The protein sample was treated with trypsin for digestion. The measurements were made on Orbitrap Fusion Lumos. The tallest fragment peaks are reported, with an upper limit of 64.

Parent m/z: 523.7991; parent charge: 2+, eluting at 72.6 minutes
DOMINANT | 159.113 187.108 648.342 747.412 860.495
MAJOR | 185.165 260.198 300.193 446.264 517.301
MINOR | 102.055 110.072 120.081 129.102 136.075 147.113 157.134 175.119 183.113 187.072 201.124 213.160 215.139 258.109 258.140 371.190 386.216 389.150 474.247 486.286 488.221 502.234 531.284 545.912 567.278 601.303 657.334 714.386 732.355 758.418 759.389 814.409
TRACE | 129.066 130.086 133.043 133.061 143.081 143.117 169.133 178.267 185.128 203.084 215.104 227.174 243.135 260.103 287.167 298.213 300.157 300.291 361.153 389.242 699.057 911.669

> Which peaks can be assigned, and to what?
[(147.113, "y1"), (260.198, "y2"), (389.242, "y3"), (446.264, "y4"), (517.301, "y5"), (648.342, "y6"), (747.412, "y7"), (860.495, "y8"), (187.108, "b2"), (300.193, "b3"), (129.102, "y1-H2O"), (130.086, "y1-NH3"), (159.113, "a2"), (129.066, "int. AG"), (185.165, "int. VL-CO"), (187.072, "int. GE"), (203.084, "int. MA"), (213.160, "int. VL"), (215.139, "int. EL-CO"), (243.135, "int. EL"), (258.109, "int. AGE"), (300.157, "int. GEL"), (389.150, "int. MAGE"), (102.055, "immonium E")]

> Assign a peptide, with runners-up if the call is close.
- SVLVMAGELK, very strong